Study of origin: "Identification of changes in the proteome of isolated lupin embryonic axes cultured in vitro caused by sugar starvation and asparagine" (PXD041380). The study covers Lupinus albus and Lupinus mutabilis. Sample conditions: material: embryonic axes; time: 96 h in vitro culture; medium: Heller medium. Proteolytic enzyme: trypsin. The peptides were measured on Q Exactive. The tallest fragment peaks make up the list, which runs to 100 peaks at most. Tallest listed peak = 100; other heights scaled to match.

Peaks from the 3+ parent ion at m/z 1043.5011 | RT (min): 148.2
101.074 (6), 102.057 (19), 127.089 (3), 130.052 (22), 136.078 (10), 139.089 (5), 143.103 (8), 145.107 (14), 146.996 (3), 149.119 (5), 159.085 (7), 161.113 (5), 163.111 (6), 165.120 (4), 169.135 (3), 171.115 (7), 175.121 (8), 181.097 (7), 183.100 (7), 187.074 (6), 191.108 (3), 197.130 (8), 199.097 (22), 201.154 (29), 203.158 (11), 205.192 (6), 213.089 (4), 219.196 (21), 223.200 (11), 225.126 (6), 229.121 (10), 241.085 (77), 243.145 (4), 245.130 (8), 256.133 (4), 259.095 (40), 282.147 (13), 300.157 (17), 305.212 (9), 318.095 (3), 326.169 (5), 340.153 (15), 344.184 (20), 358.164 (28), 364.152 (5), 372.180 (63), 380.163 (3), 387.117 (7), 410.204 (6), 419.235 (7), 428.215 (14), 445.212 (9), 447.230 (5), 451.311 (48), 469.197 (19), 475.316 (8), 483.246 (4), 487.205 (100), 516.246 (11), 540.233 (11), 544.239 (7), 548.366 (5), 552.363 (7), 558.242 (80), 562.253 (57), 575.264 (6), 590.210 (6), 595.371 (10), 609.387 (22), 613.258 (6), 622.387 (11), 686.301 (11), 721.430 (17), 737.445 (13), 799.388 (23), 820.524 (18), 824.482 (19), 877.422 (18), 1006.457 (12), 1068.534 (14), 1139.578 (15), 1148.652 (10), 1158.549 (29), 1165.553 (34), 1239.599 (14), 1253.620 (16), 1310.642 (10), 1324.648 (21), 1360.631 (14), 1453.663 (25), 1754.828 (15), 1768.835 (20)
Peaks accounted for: [(130.05, "b1"), (241.09, "b2-H2O"), (245.13, "internal-PF"), (259.10, "b2"), (300.16, "internal-LDA"), (305.21, "intact tag"), (344.18, "a3"), (364.15, "internal-TFD"), (372.18, "b3"), (428.22, "internal-LDAQ"), (451.31, "y1"), (469.20, "b4-H2O"), (487.21, "b4"), (516.25, "internal-PFAEA"), (540.23, "b5-H2O"), (552.36, "y2"), (558.24, "b5"), (562.25, "internal-PTTFD"), (609.39, "y3"), (686.30, "b6"), (737.45, "y5"), (799.39, "b7"), (824.48, "y6"), (1068.53, "y8"), (1139.58, "y9"), (1165.55, "y20(2+)"), (1253.62, "y10"), (1324.65, "y11"), (1360.63, "b12"), (1768.84, "y15")]
Likeliest peptide: (+42.01)-SELDAQIPTTFDPFAEANAEDSGAGTK(+304.21)
Chance of being right: 99%
Next best: none
Modifications: acetylation on the N-terminus and an iTRAQ 8-plex tag on K27
Formula: C128[13C]7H206N33[15N]O51
Matched intensity: 58%
Backbone bonds with an ion: 17 of 26
Observed mass: 3127.481 Da
Order not fixed by the main ion series: P8-D12, P13-E16, E20-D21, G23-A24